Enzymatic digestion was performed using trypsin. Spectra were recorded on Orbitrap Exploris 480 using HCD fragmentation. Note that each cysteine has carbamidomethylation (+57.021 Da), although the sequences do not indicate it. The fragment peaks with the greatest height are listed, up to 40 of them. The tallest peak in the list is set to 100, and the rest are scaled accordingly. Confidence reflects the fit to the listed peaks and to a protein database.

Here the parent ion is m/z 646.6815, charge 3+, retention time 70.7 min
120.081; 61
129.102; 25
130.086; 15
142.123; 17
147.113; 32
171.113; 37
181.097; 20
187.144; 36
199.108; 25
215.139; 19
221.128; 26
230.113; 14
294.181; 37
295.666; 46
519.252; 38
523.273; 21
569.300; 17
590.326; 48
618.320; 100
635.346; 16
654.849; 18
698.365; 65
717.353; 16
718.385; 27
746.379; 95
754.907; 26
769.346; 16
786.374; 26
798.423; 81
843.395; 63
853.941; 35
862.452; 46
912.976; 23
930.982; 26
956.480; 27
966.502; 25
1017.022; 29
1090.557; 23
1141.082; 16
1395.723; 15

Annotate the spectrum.
147.113 y1 +K, 294.181 y2 +F, 654.849 y11++, 1395.723 y12 +S, 698.365 y12++, 754.907 y13++ +I, 798.423 y14++ +S, 862.452 y15++ +Q, 912.976 y16++ +T, 215.139 b2 +LT, 129.102 y1-H2O, 130.086 y1-NH3, 853.941 y15-NH3++, 187.144 a2, 230.113 TQ internal, 120.081 imm. F

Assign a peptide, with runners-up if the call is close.
LTQSISSVLRTNQSEFK (confidence 99%)

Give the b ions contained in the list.
b2.